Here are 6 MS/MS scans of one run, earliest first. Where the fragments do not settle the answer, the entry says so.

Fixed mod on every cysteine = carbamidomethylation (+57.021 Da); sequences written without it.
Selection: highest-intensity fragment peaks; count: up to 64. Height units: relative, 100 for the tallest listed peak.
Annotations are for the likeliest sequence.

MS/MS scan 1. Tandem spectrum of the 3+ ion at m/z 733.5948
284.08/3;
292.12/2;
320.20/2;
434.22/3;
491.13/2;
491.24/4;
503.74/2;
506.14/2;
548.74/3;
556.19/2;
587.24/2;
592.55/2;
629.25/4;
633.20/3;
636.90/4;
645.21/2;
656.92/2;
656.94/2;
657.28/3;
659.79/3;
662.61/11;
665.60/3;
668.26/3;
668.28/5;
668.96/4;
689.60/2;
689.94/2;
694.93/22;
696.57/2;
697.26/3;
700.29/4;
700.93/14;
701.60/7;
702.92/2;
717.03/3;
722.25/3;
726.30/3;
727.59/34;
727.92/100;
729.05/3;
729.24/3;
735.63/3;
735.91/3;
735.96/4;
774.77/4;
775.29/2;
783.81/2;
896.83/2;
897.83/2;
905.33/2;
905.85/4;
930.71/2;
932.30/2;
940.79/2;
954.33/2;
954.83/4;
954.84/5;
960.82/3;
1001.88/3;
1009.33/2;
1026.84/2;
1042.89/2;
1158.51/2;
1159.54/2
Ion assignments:
mz,ion
434.22,y4
491.24,y5
503.74,y9++
587.24,y10++
774.77,y13++
896.83,y15++
954.33,y16++
940.79,b15++
1026.84,b17++
905.33,y16-H3PO4++
633.20,b5-H2O
932.30,b15-NH3++
700.93,parent-H3PO4+++
727.59,parent-H2O+++
727.92,parent-NH3+++
491.13,int(DGHT(ph))
954.83,y16++ isotope
Candidates, best first:
- QYDEDGHT(ph)S(ph)EEKEGDATK	fairly confident, 95%
Molecular formula: C82H125N23O44P2
Precursor error: -4.6 ppm
Species: Homo sapiens

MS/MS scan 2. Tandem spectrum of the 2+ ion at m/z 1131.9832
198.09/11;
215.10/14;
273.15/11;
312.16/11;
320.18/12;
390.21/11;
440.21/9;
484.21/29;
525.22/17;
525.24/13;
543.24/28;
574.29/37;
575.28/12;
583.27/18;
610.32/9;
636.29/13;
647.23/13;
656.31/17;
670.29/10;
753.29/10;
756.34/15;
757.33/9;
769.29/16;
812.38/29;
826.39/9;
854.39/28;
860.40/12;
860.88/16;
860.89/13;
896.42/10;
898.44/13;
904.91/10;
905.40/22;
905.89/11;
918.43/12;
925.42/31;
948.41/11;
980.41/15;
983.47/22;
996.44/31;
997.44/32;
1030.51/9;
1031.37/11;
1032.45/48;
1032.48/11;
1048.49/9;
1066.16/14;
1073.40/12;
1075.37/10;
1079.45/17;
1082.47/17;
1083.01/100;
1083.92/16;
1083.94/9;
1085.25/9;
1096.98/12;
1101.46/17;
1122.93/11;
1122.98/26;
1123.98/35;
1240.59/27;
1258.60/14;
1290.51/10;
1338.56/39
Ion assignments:
mz,ion
390.21,y4
574.29,y6
1338.56,y13
860.88,y17++
996.44,y20++
543.24,b6
854.39,b9
925.42,b10
1240.59,y13-H3PO4
656.31,y14-H3PO4++
525.24,b6-H2O
826.39,a9
1083.01,parent-H3PO4++
1122.98,parent-H2O++
484.21,int(PSSPD)
583.27,int(PSSPDV)
Candidates, best first:
- AEAPSSPDVAPAGKEDS(ph)PSASGR	fairly confident, 90%
Molecular formula: C89H144N27O40P
Precursor error: -12.5 ppm
Species: Homo sapiens

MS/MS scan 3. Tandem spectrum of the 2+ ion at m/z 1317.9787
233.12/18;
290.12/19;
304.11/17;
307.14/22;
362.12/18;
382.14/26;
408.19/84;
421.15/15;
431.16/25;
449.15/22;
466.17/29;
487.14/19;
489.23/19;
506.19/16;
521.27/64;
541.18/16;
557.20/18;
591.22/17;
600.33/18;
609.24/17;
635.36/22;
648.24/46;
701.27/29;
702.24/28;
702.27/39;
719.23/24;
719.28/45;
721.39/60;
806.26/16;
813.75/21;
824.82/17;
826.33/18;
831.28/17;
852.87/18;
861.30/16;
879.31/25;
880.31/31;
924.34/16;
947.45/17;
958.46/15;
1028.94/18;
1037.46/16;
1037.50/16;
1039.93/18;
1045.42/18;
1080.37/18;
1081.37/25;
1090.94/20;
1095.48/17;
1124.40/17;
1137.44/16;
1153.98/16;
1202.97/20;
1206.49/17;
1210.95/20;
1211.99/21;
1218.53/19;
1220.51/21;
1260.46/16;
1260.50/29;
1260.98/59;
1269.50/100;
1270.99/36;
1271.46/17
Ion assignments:
mz,ion
307.14,y2
408.19,y3
521.27,y4
721.39,y6
1137.44,y20++
1260.98,y22++
449.15,b5
648.24,b7
719.28,b8
879.31,b9
1080.37,b11
290.12,y2-NH3
947.45,y8-H2O
701.27,b8-H2O
702.24,b8-NH3
861.30,b9-H2O
421.15,a5
Candidates, best first:
- GGSCSQAACSNS(ph)AQGS(ph)DESLITCK	tentative, 50%
- GGSCSQAACS(ph)NSAQGS(ph)DESLITCK	doubtful, 15%
- GGSCSQAACSNSAQGS(ph)DES(ph)LITCK	doubtful, 10%
- GGSCSQAACSNS(ph)AQGSDES(ph)LITCK	doubtful, 5%
The doubt is over which residue is modified.
Species: Homo sapiens

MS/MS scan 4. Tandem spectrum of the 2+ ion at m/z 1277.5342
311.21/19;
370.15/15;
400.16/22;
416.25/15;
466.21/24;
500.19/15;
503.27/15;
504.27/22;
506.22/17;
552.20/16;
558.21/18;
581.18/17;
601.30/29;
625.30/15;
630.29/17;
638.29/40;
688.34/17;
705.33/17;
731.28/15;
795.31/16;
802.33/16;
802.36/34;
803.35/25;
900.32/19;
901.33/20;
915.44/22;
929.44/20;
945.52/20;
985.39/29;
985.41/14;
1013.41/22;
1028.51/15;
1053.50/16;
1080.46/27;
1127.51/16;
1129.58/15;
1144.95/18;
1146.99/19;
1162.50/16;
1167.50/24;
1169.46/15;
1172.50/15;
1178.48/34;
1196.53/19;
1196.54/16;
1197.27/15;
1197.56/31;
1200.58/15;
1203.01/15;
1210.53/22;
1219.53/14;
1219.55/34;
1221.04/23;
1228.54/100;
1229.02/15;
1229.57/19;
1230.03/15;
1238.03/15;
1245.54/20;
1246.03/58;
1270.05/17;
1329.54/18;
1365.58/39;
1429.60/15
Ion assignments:
mz,ion
466.21,y4
638.29,y6
1080.46,y10
1167.50,y11
416.25,b4
900.32,b8
1013.41,b9
802.36,b8-H3PO4
915.44,b9-H3PO4
1028.51,b10-H3PO4
1129.58,b11-H3PO4
1210.53,b11-NH3
985.41,b18-H2O++
1228.54,parent-H3PO4++
1245.54,parent-CH4SO++
901.33,b8 isotope
Candidates, best first:
- SLSKS(ph)DSDLLTCSPTEDATM(ox)GSR	tentative, 40%
- S(ph)LSKSDSDLLTCSPTEDATM(ox)GSR	doubtful, 25%
- SLSKSDS(ph)DLLTCSPTEDATM(ox)GSR	doubtful, 10%
- SLS(ph)KSDSDLLTCSPTEDATM(ox)GSR	doubtful, 10%
The doubt is over which residue is modified.
Species: Homo sapiens

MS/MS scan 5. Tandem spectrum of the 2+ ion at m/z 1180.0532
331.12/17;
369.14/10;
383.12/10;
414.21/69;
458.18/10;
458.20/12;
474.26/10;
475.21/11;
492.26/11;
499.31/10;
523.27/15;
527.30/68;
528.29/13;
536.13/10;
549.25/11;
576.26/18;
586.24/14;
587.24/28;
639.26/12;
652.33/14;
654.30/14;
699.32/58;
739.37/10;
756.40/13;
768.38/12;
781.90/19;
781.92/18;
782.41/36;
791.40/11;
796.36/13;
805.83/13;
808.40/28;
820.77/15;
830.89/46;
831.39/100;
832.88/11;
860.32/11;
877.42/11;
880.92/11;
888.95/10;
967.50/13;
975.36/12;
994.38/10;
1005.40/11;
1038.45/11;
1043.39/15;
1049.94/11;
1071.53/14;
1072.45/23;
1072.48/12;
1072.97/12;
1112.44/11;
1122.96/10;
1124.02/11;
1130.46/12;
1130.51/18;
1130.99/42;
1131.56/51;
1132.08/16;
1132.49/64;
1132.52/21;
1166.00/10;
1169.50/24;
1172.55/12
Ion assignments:
mz,ion
523.27,y4
808.40,y7
1072.45,y9
1169.50,y10
830.89,y15++
458.18,b4
586.24,b5
699.32,b6
877.42,y8-H3PO4
1071.53,y10-H3PO4
781.90,y15-H3PO4++
Candidates, best first:
- AEEQQLPPPLSPPS(ph)PSTPNHR	fairly confident, 85%
Molecular formula: C99H156N29O36P
Precursor error: -3.7 ppm
Species: Homo sapiens

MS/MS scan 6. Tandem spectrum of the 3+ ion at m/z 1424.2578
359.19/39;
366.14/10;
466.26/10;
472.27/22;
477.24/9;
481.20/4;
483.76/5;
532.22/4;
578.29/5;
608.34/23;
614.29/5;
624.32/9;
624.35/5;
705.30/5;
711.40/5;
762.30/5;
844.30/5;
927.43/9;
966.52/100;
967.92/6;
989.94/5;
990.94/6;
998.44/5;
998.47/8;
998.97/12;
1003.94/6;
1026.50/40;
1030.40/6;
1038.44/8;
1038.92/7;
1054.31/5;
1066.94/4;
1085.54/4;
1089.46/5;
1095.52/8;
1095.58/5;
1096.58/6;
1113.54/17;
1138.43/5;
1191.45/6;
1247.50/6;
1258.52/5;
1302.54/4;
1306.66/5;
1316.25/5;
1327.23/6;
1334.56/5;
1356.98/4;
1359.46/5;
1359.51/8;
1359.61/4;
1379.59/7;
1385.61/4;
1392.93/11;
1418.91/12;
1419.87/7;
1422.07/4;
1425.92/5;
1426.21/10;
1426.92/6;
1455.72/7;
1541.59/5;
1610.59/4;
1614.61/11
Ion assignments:
mz,ion
359.19,y3
472.27,y4
966.52,y9
483.76,y9++
1038.44,y19++
466.26,b5
624.35,b7
927.43,b10
1026.50,b11
1113.54,b12
1614.61,y29-NH3++
1095.52,b12-H2O
1085.54,a12
608.34,int(PPNSVL)
Candidates, best first:
- APTPVSASSEVSPESQEDSET(ph)PAEEDSGS(ph)EQPPNSVLPDK	doubtful, 15%
- APTPVSASSEVSPES(ph)QEDSETPAEEDSGS(ph)EQPPNSVLPDK	doubtful, 10%
- APTPVSASSEVSPESQEDS(ph)ETPAEEDSGS(ph)EQPPNSVLPDK	doubtful, 10%
- APTPVSASSEVSPESQEDSETPAEEDS(ph)GS(ph)EQPPNSVLPDK	doubtful, 5%
The doubt is over which residue is modified.

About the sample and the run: The material is from Homo sapiens. The peptides come from proteins digested with trypsin. Acquisition was done on autoflex.